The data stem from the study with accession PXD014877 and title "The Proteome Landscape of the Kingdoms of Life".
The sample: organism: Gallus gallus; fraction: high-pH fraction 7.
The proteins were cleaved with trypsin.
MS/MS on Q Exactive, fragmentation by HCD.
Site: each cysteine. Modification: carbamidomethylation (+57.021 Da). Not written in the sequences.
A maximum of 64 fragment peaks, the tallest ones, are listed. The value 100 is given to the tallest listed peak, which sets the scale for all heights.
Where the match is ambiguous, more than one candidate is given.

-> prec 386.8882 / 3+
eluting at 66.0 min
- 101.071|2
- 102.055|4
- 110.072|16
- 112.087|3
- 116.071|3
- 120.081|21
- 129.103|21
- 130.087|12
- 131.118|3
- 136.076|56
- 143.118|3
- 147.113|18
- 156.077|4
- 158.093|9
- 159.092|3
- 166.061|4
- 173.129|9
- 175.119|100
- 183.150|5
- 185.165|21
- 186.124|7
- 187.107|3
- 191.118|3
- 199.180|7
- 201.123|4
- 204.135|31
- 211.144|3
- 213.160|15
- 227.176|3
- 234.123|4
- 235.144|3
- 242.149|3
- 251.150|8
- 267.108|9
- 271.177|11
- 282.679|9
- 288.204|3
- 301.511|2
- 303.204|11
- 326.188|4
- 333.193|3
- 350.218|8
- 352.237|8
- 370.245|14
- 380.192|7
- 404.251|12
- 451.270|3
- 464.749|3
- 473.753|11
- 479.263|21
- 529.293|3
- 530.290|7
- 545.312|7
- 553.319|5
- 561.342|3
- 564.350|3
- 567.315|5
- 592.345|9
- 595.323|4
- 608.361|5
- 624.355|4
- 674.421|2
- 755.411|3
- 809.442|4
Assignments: 102.055 -> immonium E, 110.072 -> immonium H, 129.103 -> y1-H2O, 130.087 -> y1-NH3, 136.076 -> immonium Y, 147.113 -> y1, 173.129 -> int TV-CO, 185.165 -> a2, 186.124 -> y2-H2O, 187.107 -> y2-NH3, 201.123 -> int TV, 204.135 -> y2, 213.160 -> b2, 251.150 -> int IH, 267.108 -> int HE, 303.204 -> y3, 350.218 -> b3, 380.192 -> int IHE, 404.251 -> y4, 451.270 -> a4, 464.749 -> y8-H2O++, 473.753 -> y8++, 479.263 -> b4, 564.350 -> a5, 567.315 -> y5, 592.345 -> b5, 755.411 -> b6, 809.442 -> y7
Match: VIHEIYTVGK - 0.99
Molecular formula: C54H87N13O15
Precursor mass error: -1.5 ppm
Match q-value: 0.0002
Source protein: Large ribosomal subunit protein uL30 (RPL7, Q5ZJ56)
Protein positions: 188-197
Peptide ends: one end was not made by the enzyme
Order not shown by the fragments: V1-I2